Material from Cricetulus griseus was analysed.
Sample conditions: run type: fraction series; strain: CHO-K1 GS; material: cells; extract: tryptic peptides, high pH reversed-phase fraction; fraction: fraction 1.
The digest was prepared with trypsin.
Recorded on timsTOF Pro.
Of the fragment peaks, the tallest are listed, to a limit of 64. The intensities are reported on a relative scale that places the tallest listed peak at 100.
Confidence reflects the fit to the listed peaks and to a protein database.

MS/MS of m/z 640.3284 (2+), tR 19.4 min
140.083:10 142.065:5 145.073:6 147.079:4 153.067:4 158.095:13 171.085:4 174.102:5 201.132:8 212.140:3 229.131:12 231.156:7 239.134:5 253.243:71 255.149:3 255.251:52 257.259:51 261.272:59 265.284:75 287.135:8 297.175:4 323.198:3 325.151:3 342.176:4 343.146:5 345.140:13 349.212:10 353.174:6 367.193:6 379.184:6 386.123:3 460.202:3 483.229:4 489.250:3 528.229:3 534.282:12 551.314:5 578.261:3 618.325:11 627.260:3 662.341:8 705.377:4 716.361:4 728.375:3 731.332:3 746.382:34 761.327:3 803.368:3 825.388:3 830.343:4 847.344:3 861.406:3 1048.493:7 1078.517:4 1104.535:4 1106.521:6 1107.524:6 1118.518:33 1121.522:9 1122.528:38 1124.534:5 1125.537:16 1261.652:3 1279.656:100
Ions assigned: 158.10 -> y1-NH3; 255.15 -> y2-NH3; 342.18 -> y3-NH3; 534.28 -> b3; 618.33 -> y6; 662.34 -> b4; 716.36 -> b5-NH3; 728.38 -> y7-H2O; 746.38 -> y7; 861.41 -> y8; 1279.66 -> precursor
Top candidate: (tmtpro)-GGDQATSSPR [0.90]
Modified residues: a TMTpro tag on the N-terminus
Theoretical neutral mass: 1278.6489 Da
Error: -5.2 ppm
Bonds covered: 3 of 9
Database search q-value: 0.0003
Organism: Cricetulus griseus
Observed mass: 1278.642 Da
Residues the ladder does not order: G1-G2, A5-R10